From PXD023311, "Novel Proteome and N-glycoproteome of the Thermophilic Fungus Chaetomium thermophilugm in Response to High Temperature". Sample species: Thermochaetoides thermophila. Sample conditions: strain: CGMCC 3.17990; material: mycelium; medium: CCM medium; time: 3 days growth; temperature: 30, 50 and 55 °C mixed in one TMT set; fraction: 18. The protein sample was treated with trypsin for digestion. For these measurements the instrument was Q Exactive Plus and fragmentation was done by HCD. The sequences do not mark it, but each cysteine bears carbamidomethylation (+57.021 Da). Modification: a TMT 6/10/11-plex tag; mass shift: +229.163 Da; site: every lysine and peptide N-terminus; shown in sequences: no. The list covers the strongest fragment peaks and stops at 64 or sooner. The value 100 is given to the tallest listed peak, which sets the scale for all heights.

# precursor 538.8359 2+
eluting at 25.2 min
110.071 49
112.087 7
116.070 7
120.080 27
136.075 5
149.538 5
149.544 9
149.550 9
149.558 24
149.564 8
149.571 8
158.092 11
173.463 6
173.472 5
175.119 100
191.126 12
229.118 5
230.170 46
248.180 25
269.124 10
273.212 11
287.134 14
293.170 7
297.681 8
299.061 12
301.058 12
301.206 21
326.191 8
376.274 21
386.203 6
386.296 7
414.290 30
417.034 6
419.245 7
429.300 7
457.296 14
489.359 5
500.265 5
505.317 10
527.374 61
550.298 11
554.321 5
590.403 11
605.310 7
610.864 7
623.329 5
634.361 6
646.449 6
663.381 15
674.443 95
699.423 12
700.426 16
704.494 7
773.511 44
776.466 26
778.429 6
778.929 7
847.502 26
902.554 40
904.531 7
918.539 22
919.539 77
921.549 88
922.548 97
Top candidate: ALIFVER [very high, 99%]
Modified residues: only the fixed ones | Molecular formula: C48[13C]4H86N11[15N]O12 | Cleavages seen: 6 of 6 | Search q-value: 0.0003 | Observed mass: 1075.657 Da
Interpreted peaks:
ion	m/z
y1	175.119
y4	550.298
y5	663.381
y6	776.466
b1	301.206
b2	414.290
b3	527.374
b4	674.443
b5	773.511
b6	902.554
y1-NH3	158.092
y2-NH3	287.134
y3-NH3	386.203
a1	273.212
a2	386.296
a4	646.449
int. VE	229.118
imm. R-NH3	112.087
imm. F	120.080
cleaved tag	230.170